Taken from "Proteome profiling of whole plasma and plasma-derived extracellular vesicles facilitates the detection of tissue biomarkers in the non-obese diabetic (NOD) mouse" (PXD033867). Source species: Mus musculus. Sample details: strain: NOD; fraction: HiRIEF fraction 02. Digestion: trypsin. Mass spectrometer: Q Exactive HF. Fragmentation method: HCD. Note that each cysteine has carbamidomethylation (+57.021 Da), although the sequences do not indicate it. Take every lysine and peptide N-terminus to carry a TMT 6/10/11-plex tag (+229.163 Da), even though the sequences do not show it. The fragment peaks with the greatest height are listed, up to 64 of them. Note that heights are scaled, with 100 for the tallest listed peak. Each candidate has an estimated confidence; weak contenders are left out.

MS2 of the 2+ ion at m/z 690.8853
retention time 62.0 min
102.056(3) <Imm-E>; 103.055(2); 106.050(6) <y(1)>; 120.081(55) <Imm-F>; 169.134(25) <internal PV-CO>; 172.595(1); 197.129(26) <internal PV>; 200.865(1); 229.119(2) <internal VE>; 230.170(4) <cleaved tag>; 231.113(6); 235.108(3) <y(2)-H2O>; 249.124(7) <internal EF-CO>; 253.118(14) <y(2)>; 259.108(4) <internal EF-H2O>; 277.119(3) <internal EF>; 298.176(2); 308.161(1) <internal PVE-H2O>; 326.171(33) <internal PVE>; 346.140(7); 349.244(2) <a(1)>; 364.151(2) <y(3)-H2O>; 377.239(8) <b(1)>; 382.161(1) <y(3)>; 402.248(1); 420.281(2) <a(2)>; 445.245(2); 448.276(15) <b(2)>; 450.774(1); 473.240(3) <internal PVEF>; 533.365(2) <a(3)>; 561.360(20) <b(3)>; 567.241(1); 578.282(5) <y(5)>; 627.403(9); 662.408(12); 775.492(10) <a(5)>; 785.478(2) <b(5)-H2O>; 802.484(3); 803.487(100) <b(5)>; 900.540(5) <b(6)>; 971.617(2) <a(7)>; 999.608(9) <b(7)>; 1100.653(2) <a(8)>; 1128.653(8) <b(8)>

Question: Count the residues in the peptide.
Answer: It has 10 residues.

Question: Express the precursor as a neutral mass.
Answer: 1379.756 Da = 2 × (m/z − 1.00728).

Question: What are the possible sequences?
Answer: FALEIPVEFS
Conf.: 0.99

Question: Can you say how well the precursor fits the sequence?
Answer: Compared with the calculated m/z (690.8843), the error amounts to +1.5 ppm.

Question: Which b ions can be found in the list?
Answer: b1, b2, b3, b5, b6, b7 and b8.